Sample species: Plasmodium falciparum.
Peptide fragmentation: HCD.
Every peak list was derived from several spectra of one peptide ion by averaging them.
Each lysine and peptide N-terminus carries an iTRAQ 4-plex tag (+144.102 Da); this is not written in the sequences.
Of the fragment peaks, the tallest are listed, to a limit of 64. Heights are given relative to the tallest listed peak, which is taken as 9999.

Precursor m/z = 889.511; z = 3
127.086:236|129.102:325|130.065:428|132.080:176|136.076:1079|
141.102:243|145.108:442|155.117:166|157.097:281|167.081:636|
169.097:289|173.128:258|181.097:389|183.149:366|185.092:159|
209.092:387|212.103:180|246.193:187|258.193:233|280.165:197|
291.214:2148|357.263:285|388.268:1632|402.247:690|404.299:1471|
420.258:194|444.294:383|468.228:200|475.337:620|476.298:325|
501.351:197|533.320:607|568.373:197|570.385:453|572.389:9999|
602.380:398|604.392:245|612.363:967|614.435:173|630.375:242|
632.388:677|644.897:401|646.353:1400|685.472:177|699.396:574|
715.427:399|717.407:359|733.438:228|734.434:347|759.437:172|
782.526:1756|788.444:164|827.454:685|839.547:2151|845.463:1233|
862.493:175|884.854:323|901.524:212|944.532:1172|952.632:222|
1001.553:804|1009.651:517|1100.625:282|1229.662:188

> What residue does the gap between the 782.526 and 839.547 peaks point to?
The gap is 57.021, which matches glycine (G), residue mass 57.021.

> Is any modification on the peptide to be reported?
None.

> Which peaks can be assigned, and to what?
129.102 [int VG-CO]; 141.102 [int PA-CO]; 145.108 [tag ion]; 157.097 [int VG]; 167.081 [int PS-H2O]; 169.097 [int PA]; 185.092 [int PS]; 258.193 [b1]; 291.214 [y1]; 357.263 [b2]; 404.299 [y2]; 444.294 [b3]; 475.337 [y3]; 572.389 [y4]; 602.380 [a4]; 612.363 [b4-H2O]; 630.375 [b4]; 685.472 [y5]; 699.396 [b5-H2O]; 717.407 [b5]; 782.526 [y6]; 827.454 [b6-H2O]; 839.547 [y7]; 845.463 [b6]; 944.532 [b7]; 952.632 [y8]; 1001.553 [b8]; 1009.651 [y9]; 1100.625 [b9]; 1229.662 [b10]

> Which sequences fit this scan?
{"IVSWSQVGVEPSIMGIGPIPAIK": 0.99}

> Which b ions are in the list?
b1, b2, b3, b4, b5, b6, b7, b8, b9 and b10.

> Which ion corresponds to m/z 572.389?
m/z 572.389 is identified as y4, representing the last 4 residues (PAIK), charge 1+.